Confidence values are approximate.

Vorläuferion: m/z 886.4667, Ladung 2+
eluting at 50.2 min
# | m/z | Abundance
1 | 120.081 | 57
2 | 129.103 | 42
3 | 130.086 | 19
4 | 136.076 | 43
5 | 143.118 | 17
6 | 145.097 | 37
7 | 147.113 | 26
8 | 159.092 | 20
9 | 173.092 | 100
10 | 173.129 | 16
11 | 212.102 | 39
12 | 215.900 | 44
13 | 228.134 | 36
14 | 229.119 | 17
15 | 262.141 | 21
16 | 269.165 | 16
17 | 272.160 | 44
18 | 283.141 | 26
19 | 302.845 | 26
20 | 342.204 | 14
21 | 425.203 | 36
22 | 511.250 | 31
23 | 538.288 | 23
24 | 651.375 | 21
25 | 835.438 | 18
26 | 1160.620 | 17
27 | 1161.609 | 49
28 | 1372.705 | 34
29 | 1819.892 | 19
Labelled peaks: 129.103 -> y1-18, 130.086 -> y1-17, 136.076 -> imm. Y, 145.097 -> a2, 147.113 -> y1, 173.092 -> b2, 212.102 -> internal-PN, 228.134 -> internal-VQ, 229.119 -> internal-LD, 262.141 -> y2, 272.160 -> b3, 283.141 -> internal-PGQ, 342.204 -> internal-LDI, 425.203 -> y3, 511.250 -> internal-PGQLD, 538.288 -> y4, 651.375 -> y5, 1161.609 -> y10, 1372.705 -> y12
Likeliest peptide: TAVQPNPGQLDIIYDK
Confidence: 0.99
Formula: C79H126N20O26; Precursor error: +2.0 ppm; Matched intensity: 72%; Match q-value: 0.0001; Cleavage: one end was not made by the enzyme; Order not shown by the fragments: T1-A2, P5-N6, P7-D11

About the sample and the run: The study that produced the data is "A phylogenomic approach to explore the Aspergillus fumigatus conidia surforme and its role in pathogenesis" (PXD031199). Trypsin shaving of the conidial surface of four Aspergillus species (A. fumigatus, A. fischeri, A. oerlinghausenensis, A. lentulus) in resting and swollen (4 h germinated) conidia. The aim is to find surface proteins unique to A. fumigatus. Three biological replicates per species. The protein sample was treated with trypsin for digestion. For these measurements the instrument was Q Exactive HF.